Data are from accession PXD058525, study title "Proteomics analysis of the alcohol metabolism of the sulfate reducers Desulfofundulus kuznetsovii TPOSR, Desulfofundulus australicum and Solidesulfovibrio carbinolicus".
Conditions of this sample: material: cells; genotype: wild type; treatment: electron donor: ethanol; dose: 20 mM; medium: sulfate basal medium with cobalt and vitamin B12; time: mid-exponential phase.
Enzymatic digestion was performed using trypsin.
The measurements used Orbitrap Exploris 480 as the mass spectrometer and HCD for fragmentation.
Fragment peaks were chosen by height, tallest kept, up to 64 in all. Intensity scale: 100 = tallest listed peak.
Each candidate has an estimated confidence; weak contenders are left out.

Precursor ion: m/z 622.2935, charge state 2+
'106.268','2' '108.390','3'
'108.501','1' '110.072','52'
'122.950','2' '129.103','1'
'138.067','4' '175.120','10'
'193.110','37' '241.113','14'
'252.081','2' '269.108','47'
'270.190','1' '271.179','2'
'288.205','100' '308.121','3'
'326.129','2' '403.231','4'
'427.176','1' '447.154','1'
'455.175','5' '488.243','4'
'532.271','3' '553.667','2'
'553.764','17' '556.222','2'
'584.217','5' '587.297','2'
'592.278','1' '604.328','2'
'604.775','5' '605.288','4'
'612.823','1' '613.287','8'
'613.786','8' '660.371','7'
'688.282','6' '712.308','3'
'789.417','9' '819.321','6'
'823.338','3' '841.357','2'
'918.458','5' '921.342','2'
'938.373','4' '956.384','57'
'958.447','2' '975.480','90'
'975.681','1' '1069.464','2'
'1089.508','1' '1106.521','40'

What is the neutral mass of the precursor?
A neutral mass of 1242.572 Da follows from (m/z − 1.00728) × 2.

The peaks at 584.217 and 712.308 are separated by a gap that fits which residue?
Gap 128.091: lysine (K), residue mass 128.095.

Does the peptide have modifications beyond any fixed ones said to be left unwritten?
Modifications to report: none.

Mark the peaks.
| m/z | ion |
|---|---|
| 110.072 | imm H |
| 175.120 | y1 |
| 241.113 | a2 |
| 269.108 | b2 |
| 271.179 | y2-17 |
| 288.205 | y2 |
| 308.121 | b3-18 |
| 326.129 | b3 |
| 403.231 | y3 |
| 427.176 | a4 |
| 447.154 | int. MGEE |
| 455.175 | b4 |
| 488.243 | y8^2+ |
| 532.271 | y4 |
| 553.764 | y9^2+ |
| 556.222 | a5 |
| 584.217 | b5 |
| 613.287 | precursor-18^2+ |
| 613.786 | precursor-17^2+ |
| 660.371 | y5 |
| 712.308 | b6 |
| 789.417 | y6 |
| 823.338 | b7-18 |
| 841.357 | b7 |
| 918.458 | y7 |
| 938.373 | b8-18 |
| 956.384 | b8 |
| 958.447 | y8-17 |
| 975.480 | y8 |
| 1069.464 | b9 |
| 1106.521 | y9 |

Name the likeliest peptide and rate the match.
{"HMGEEKEDIR": "very strong, 99%"}

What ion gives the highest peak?
Ion y2 is the peak at m/z 288.205: the last 2 residues (IR), charge 1+.

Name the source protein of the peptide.
Glutamate synthase (C3Y92_19820, A0A4P6HPY1, Solidesulfovibrio carbinolicus), residues 131 to 140.

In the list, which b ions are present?
b2, b3, b4, b5, b6, b7, b8 and b9.

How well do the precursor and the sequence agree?
The m/z should be 622.2904 in theory, so the error is +5.0 ppm.